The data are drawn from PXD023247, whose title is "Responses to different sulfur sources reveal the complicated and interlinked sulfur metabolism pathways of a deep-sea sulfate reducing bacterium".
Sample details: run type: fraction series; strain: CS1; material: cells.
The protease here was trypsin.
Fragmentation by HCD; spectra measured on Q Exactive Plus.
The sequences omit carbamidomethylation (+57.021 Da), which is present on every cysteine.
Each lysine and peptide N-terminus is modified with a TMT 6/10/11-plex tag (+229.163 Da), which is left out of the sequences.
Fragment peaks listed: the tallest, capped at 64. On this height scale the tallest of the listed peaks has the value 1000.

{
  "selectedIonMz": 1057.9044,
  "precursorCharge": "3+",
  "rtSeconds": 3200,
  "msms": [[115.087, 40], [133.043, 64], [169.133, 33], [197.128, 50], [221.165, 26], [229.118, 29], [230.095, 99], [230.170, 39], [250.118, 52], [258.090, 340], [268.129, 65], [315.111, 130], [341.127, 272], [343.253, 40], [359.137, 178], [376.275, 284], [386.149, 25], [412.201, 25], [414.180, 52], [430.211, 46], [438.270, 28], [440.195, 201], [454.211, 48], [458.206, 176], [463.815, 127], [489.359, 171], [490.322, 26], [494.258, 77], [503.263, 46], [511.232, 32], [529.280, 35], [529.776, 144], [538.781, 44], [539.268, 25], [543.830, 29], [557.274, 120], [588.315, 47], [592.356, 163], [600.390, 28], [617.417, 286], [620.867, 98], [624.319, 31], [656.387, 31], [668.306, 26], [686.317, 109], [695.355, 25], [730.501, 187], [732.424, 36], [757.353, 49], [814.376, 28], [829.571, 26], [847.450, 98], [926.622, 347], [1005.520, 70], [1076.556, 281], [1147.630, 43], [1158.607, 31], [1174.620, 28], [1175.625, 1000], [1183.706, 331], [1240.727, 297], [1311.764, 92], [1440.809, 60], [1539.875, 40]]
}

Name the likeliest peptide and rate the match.
1. IFNQDGTAVPCTVVEAGPCPVIQIK [0.99]

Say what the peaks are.
* 133.043 = imm(C(cam))
* 169.133 = int(VP-CO)
* 197.128 = int(VP)
* 229.118 = int(VE)
* 230.095 = int(PC-CO)
* 230.170 = tag ion
* 258.090 = int(PC)
* 315.111 = int(GPC)
* 341.127 = int(PCT-H2O)
* 343.253 = b1
* 359.137 = int(PCT)
* 376.275 = y1
* 386.149 = int(AGPC)
* 438.270 = int(PVIQ)
* 454.211 = int(PCPV)
* 458.206 = int(VPCT)
* 463.815 = y6 2+
* 489.359 = y2
* 490.322 = b2
* 543.830 = y7 2+
* 557.274 = int(PCTVV)
* 592.356 = y8 2+
* 600.390 = y3-NH3
* 617.417 = y3
* 620.867 = y9 2+
* 656.387 = y10 2+
* 686.317 = int(PCTVVE)
* 695.355 = int(PCPVIQ)
* 730.501 = y4
* 732.424 = b4
* 829.571 = y5
* 847.450 = b5
* 926.622 = y6
* 1005.520 = b7
* 1076.556 = b8
* 1147.630 = a9
* 1158.607 = b9-NH3
* 1175.625 = b9
* 1183.706 = y8
* 1240.727 = y9
* 1311.764 = y10
* 1440.809 = y11
* 1539.875 = y12

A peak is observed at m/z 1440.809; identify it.
The m/z 1440.809 peak is y11, meaning the last 11 residues (EAGPCPVIQIK), charge 1+.

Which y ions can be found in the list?
y1, y2, y3, y4, y5, y6, y7, y8, y9, y10, y11 and y12.